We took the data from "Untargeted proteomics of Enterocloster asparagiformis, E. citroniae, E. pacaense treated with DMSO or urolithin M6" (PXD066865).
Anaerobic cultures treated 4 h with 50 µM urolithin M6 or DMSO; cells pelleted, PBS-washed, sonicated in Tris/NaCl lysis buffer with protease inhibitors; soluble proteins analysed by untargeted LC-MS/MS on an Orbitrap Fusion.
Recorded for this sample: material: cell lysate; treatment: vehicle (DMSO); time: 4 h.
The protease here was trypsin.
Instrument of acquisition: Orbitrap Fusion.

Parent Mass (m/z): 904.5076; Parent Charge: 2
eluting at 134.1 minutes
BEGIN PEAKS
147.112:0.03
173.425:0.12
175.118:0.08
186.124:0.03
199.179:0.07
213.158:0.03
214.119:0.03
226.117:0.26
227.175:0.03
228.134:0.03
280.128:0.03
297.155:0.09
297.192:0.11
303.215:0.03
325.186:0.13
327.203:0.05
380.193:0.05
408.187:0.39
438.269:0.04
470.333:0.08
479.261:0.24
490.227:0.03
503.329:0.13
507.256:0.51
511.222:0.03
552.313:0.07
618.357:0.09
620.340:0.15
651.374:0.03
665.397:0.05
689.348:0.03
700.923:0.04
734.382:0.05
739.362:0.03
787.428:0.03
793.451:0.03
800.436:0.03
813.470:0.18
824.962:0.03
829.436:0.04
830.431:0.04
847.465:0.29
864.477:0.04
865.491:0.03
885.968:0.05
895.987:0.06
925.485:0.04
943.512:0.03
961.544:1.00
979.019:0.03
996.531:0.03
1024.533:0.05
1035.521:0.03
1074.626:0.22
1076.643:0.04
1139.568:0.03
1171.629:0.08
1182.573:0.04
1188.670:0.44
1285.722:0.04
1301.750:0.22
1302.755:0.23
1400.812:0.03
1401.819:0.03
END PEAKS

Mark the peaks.
175.118 → y1+
213.158 → VL internal
226.117 → PQ internal
228.134 → QV internal
280.128 → b3+
297.155 → APQ internal
303.215 → y2+
325.186 → PQV internal
327.203 → VLN internal
380.193 → a4+
408.187 → b4+
438.269 → PQVL internal
479.261 → a5+
490.227 → b5-NH3+
503.329 → y4+
507.256 → b5+
552.313 → PQVLN internal
618.357 → y5+
620.340 → b6+
651.374 → y11++
665.397 → PQVLNL internal
734.382 → b7+
813.470 → y14++
830.431 → b8-NH3+
847.465 → b8+
895.987 → parent-NH3++
961.544 → y8+
1074.626 → y9+
1188.670 → y10+
1301.750 → y11+
1302.755 → y11+ isotope
1400.812 → y12+
1401.819 → y12+ isotope

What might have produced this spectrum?
[-17.0265]-QAPQVLNLPFVDSIKR
ID confidence: near certain, 99%

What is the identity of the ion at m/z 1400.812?
What appears at m/z 1400.812 is y12+, namely the last 12 residues (VLNLPFVDSIKR), charge 1+.

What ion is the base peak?
m/z 961.544 is assigned as y8+, that is, the last 8 residues (PFVDSIKR), charge 1+.

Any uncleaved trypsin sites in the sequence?
The peptide has 1, after K15.

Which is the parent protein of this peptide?
Phosphoribosylaminoimidazolecarboxamide formyltransferase/IMP cyclohydrolase (ABID13_005389, A0ABV2G612, Enterocloster citroniae), residues 269 to 284 (not unique: other genes encoding it, 1).